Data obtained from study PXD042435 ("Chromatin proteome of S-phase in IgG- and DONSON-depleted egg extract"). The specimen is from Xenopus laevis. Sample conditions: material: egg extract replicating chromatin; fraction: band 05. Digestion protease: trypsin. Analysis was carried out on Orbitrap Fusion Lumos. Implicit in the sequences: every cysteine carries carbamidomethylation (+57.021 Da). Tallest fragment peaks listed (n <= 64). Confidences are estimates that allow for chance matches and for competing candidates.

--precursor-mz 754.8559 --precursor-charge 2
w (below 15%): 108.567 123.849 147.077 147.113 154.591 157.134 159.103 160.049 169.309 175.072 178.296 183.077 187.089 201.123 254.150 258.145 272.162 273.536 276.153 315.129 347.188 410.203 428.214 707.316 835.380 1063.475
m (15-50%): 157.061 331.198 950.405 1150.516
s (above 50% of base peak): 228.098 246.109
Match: SSALSLDQSEGSAEK, confident, 99%
PTMs: none | Elemental formula: C60H101N17O28 | Intensity explained: 75% | Precursor neutral mass: 1507.697 Da | Residues the ladder does not order: S9-S12
Identified fragments: y1 (147.113), y2 (276.153), y3 (347.188), y7 (707.316), y8 (835.380), y9 (950.405), y10 (1063.475), y11 (1150.516), b2 (175.072), b3 (246.109), y2-H2O (258.145), b2-H2O (157.061), b3-H2O (228.098), b5-H2O (428.214), a2 (147.077), int(LS) (201.123), int(SAL-H2O) (254.150), int(SAL) (272.162)